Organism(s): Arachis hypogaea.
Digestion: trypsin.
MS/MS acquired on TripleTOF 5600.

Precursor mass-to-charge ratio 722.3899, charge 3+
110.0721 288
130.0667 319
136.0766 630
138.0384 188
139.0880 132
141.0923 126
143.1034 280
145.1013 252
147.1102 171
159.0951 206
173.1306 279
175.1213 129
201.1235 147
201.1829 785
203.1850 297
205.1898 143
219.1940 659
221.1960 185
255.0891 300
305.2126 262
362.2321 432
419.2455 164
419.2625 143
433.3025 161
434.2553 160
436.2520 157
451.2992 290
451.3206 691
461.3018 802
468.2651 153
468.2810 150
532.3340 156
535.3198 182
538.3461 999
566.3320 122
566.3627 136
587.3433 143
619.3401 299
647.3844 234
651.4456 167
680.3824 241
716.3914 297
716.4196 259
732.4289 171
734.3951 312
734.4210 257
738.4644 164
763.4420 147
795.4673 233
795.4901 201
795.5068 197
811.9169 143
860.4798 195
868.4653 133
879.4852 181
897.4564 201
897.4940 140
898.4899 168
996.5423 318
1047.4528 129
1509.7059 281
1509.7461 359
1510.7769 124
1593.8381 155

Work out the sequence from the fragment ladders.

The neutral mass of the precursor (m/z 722.3899, 3+) is 2164.148 Da.

Reading from the C-terminal end, the y series starts at water plus a proton (19.018):
y1 451.3206: +432.3028 = K(+304.21)
y2 538.3461: +87.0255 = S
y3 651.4456: +113.0995 = L/I
y4 738.4644: +87.0188 = S
y5 795.4901: +57.0257 = G
Final y -> MH+: 1369.67 = an open gap

b series, N-terminal end first, starting from the mass of a proton (1.007):
b1 362.2321: +361.2248 = G with the terminal +304.21
b2 461.3018: +99.0697 = V
b3 647.3844: +186.0826 = W
b4 734.4210: +87.0366 = S
b5 897.4940: +163.0730 = Y

Across the two ladders, b 897.4940 to the complement of y 795.4901: 473.18 = an open gap

Partial sequence: [iTRAQ8plex]-GVWSY[473.18]GSLSK[iTRAQ8plex]. Leu and Ile weigh the same, so both are written L.

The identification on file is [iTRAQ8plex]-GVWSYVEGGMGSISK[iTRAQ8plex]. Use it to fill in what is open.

VEGGM weighs 473.194, for the gap of 473.18.
Total: 2164.145 Da calculated, 2164.148 Da from the precursor.

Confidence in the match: 99%
Assigned peaks: 538.3461 y2 | 461.3018 b2 | 451.3206 y1 | 136.0766 imm Y | 362.2321 b1 | 996.5423 b6 | 716.3914 precursor-H2O 3+ | 305.2126 tag ion | 734.4210 b4 | 647.3844 b3 | 795.4901 y5 | 651.4456 y3 | 738.4644 y4 | 433.3025 a2 | 897.4940 b5